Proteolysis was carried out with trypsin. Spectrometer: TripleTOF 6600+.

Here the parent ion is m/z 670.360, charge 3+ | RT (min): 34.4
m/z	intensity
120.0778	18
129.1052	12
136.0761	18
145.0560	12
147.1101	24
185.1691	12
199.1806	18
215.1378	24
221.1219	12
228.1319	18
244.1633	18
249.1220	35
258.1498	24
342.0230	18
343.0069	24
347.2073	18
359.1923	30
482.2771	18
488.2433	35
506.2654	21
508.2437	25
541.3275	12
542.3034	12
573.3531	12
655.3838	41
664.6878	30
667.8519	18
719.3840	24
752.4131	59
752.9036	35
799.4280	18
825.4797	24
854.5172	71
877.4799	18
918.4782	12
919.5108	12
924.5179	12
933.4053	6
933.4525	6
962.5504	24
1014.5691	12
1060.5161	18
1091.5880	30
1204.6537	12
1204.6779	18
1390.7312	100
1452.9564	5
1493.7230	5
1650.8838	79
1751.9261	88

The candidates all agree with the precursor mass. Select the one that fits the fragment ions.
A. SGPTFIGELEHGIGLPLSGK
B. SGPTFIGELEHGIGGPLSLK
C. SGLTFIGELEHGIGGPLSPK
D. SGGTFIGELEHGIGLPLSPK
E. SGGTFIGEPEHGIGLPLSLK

(C)

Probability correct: 99%
Assigned peaks:
147.1101	y1 +K
244.1633	y2 +P
541.3275	y5 +PLS
655.3838	y7 +GG
825.4797	y9 +GI
962.5504	y10 +H
1091.5880	y11 +E
1204.6779	y12 +L
1390.7312	y14 +GE
752.4131	y15++ +I
1650.8838	y16 +F
1751.9261	y17 +T
258.1498	b3 +SGL
359.1923	b4 +T
506.2654	b5 +F
918.4782	b9
488.2433	b5-H2O
664.6878	parent-NH3+++
215.1378	LT internal
228.1319	GIG internal
249.1220	TF internal